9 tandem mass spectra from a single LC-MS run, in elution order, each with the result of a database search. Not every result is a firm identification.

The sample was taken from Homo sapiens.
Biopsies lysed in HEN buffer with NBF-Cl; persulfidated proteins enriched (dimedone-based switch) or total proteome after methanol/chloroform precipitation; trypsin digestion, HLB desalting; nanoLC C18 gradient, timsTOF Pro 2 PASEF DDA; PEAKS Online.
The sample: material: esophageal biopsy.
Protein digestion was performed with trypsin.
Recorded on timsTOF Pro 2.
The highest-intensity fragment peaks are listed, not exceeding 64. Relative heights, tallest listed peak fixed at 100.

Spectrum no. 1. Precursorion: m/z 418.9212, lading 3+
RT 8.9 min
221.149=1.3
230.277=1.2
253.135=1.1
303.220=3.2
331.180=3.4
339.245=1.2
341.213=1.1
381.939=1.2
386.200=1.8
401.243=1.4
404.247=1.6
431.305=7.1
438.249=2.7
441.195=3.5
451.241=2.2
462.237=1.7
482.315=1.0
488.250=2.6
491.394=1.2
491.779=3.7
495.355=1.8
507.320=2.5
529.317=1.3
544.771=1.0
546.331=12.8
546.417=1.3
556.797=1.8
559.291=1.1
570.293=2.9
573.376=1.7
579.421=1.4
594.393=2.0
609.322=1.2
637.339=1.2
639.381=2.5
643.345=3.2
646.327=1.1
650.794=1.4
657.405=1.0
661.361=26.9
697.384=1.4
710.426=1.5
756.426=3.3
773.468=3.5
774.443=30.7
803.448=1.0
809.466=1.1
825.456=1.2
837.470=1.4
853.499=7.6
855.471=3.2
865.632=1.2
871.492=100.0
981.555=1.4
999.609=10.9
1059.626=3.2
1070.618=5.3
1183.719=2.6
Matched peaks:
331.180: y5^2
431.305: y3
441.195: internal PLDD
491.779: y8-NH3^2
529.317: y4-NH3
546.331: y4
594.393: b6
643.345: y5-H2O
661.361: y5
697.384: internal PLDDKK
756.426: y6-H2O
774.443: y6
853.499: y7-H2O
871.492: y7
999.609: y8
1070.618: y9
1183.719: y10
Proposed peptide: ALAKPLDDKKR
ID confidence: 0.99
Elemental formula: C55H99N17O16
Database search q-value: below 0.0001
Protein match: MMS19 nucleotide excision repair protein homolog (MMS19, Q96T76)
Observed mass: 1253.742 Da

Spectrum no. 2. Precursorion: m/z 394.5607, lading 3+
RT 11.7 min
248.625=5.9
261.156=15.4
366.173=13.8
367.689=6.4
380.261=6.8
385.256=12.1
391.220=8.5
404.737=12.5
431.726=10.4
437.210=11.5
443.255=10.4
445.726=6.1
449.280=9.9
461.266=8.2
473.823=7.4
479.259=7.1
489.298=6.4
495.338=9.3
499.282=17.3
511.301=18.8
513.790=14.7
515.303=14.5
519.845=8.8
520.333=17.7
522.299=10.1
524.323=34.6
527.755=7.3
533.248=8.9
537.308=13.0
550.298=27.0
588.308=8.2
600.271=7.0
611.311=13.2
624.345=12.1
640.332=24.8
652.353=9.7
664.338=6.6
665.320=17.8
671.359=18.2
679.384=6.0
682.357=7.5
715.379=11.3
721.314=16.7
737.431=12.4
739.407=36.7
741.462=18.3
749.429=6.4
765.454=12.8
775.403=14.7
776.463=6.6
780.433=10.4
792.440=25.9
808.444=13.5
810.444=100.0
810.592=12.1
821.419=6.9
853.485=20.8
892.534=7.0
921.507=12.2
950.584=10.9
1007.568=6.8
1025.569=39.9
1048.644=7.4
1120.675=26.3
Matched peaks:
261.156: y2
366.173: internal VEH
437.210: internal AVEH
443.255: b5
461.266: b9^2
479.259: internal VEHI
511.301: y4
524.323: b6-H2O
640.332: y5
671.359: b7
739.407: y6
780.433: a8
792.440: y7-H2O
808.444: b8
810.444: y7
921.507: b9
1007.568: y9-H2O
1025.569: y9
Proposed peptide: GVSKAVEHINK
ID confidence: 0.99
Elemental formula: C51H88N16O16
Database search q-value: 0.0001
Protein match: Alpha-enolase (ENO1, P06733)
Observed mass: 1180.660 Da

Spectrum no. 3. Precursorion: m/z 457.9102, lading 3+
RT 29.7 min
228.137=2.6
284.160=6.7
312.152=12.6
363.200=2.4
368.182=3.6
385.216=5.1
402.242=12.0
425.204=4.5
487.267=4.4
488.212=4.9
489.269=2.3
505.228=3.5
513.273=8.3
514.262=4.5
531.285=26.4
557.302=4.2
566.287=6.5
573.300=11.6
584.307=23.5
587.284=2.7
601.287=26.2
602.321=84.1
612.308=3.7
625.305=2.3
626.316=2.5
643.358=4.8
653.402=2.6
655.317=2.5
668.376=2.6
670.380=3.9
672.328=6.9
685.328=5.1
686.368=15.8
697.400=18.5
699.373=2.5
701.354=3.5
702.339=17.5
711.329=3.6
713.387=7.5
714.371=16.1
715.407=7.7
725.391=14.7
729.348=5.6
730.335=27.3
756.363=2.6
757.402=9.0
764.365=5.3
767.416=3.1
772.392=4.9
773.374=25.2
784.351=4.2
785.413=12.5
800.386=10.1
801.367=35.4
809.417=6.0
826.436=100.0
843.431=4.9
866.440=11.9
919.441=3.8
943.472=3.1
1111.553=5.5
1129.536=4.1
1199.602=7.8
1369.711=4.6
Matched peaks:
385.216: y4-NH3
402.242: y4
513.273: y5-H2O
514.262: y5-NH3
531.285: y5
573.300: y11^2
584.307: y6-H2O
602.321: y6
800.386: y8-H2O
801.367: y8-NH3
1199.602: y12-NH3
Proposed peptide: [Acetyl]-LAVEVSEAEGGIR
ID confidence: 0.90
Elemental formula: C58H98N16O22
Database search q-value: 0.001
Protein match: Eukaryotic translation initiation factor 4E type 1B (EIF4E1B, A6NMX2)
Observed mass: 1370.709 Da

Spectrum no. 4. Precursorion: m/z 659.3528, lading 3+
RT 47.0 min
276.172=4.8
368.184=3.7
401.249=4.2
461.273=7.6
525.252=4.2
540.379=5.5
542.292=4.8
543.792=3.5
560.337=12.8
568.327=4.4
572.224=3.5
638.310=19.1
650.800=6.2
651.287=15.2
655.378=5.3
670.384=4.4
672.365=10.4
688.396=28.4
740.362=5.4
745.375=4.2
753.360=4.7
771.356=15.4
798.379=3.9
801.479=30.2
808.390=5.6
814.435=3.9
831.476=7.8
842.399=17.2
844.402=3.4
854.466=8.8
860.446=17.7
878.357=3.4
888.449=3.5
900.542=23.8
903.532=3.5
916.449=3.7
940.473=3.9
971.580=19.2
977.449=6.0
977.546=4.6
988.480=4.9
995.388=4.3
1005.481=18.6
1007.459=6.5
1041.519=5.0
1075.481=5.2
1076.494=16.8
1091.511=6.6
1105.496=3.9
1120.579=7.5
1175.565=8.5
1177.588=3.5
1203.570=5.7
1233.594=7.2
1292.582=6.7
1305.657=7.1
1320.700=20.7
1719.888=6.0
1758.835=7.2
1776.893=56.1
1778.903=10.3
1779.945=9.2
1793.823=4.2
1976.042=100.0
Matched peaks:
401.249: y7^2
461.273: y4
560.337: y5
670.384: y6-H2O
688.396: y6
753.360: b9-H2O
771.356: b9
801.479: y7
842.399: b10
860.446: y17^2
900.542: y8
971.580: y9
1005.481: b11
1076.494: b12
1175.565: b13
1320.700: y12
1719.888: y17
1776.893: y18
1976.042: parent
Proposed peptide: AKGPGGTSDAYAVIQVGKEK
ID confidence: 0.99
Elemental formula: C86H142N24O29
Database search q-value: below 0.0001
Protein match: Rab11 family-interacting protein 1 (RAB11FIP1, Q6WKZ4)
Observed mass: 1975.037 Da

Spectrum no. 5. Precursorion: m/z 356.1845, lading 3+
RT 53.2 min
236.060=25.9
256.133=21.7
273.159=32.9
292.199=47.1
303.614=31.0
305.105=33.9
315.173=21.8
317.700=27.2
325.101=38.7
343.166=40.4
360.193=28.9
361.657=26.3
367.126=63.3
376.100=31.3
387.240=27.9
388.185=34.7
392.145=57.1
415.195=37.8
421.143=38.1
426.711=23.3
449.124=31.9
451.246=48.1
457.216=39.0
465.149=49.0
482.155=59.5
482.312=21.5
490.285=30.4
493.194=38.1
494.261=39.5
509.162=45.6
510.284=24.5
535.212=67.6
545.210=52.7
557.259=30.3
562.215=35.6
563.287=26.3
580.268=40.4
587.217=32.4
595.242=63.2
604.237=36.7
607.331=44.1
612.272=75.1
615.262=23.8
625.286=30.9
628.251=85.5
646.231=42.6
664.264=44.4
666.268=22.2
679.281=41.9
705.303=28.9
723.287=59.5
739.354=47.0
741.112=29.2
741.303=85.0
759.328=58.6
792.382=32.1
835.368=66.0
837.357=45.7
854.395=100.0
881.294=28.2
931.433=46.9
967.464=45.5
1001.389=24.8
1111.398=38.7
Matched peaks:
360.193: b3
705.303: b6-NH3
837.357: y7-NH3
854.395: y7
967.464: y8
Proposed peptide: VLM[Oxidation]SM[Oxidation]QGLR
ID confidence: 0.85
Elemental formula: C43H79N13O14S2
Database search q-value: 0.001
Observed mass: 1065.532 Da

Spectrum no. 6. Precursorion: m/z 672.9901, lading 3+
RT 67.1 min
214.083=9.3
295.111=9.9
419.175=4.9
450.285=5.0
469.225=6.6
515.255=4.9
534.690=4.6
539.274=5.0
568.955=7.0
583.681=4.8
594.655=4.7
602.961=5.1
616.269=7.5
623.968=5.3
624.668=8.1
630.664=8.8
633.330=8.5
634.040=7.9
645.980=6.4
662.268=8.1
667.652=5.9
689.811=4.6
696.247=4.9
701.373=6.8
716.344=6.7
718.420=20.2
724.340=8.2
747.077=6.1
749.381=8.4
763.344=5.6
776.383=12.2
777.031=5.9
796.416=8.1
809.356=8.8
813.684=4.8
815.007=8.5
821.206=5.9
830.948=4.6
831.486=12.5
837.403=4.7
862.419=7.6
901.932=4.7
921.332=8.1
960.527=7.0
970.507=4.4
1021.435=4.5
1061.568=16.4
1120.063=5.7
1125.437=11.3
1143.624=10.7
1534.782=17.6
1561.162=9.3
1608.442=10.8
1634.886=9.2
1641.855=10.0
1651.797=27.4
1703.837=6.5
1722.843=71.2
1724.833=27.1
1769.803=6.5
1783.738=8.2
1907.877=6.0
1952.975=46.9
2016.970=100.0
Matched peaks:
295.111: b2
623.968: y16^3
696.247: b6
701.373: y6-NH3
718.420: y6
809.356: b7
831.486: y7
960.527: y8
1061.568: y9
1651.797: y14
1722.843: y15
Proposed peptide: FM[Oxidation]ATNDLM[Oxidation]TELQKDSIK
ID confidence: 0.90
Elemental formula: C85H141N21O31S2
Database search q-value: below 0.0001
Protein match: Cullin-associated NEDD8-dissociated protein 1 (CAND1, Q86VP6)
Observed mass: 2015.948 Da

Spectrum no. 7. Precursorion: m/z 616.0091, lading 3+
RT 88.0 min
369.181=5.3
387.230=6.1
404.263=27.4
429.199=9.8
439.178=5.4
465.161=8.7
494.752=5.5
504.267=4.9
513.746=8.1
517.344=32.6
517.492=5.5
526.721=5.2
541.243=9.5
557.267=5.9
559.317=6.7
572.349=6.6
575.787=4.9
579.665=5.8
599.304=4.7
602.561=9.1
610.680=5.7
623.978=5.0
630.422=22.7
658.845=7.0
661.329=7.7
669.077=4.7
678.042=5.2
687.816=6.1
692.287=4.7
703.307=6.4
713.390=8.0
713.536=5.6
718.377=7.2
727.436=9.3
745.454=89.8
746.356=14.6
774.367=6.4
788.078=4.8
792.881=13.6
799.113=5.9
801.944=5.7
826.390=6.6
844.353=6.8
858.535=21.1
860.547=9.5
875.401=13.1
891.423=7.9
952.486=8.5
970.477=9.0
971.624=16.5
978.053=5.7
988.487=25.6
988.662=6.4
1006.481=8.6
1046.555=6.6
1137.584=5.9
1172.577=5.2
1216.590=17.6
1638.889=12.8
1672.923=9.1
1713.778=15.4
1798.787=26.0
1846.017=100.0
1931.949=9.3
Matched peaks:
429.199: b7-H2O^2
494.752: b8^2
727.436: y7-H2O
745.454: y7
858.535: y8
875.401: b7
970.477: b8-H2O
971.624: y9
988.487: b8
1672.923: y15-NH3
1846.017: parent
Proposed peptide: RLM[Oxidation]PVDM[Oxidation]ILISLGISR
ID confidence: 0.60
Observed mass: 1845.005 Da

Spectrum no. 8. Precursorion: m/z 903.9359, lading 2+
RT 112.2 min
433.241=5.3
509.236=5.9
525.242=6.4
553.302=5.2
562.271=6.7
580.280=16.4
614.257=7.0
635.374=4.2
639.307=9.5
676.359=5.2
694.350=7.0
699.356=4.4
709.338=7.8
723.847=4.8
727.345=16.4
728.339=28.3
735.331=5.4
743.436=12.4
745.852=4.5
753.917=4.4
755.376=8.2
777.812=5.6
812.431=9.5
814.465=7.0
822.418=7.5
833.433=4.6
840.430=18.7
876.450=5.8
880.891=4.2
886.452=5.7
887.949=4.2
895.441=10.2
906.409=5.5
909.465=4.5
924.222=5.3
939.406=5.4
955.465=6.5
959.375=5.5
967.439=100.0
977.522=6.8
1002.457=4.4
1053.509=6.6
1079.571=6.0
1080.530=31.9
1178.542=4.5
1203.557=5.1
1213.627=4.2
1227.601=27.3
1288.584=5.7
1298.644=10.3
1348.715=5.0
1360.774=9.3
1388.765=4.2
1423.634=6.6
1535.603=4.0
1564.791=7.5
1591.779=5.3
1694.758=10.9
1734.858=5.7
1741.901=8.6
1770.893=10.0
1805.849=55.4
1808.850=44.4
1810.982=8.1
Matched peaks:
433.241: internal TAFL
509.236: b4
562.271: b5-H2O
580.280: b5
699.356: a6
709.338: b6-H2O
727.345: b6
755.376: y7
812.431: a7
822.418: b7-H2O
840.430: b7
895.441: parent-NH3^2
967.439: y9
1080.530: y10
1227.601: y11
1298.644: y12
Proposed peptide: LM[Oxidation]FTAFLPDSTGSFTR
ID confidence: 0.90
Elemental formula: C82H123N19O25S
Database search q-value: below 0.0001
Protein match: Nuclear factor NF-kappa-B p105 subunit (NFKB1, P19838)
Observed mass: 1805.857 Da

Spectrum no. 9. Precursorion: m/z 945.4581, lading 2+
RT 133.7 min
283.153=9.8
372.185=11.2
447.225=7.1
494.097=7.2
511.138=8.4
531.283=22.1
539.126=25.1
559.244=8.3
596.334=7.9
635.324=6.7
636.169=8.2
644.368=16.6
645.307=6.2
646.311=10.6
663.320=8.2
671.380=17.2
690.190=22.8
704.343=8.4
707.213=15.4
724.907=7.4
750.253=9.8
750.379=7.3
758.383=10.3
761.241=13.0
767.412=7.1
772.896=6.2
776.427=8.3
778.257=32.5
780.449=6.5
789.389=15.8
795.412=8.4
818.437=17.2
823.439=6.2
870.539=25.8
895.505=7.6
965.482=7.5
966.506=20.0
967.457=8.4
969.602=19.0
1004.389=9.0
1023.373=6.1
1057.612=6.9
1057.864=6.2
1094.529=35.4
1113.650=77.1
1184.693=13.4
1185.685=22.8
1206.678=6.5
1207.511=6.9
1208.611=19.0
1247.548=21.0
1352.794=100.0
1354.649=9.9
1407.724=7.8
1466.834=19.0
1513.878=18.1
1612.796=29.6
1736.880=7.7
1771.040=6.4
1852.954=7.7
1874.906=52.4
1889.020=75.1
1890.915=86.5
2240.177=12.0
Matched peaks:
967.457: b7
1612.796: b12
Proposed peptide: NYYHILYELQQFMK
ID confidence: 0.60
Observed mass: 1888.902 Da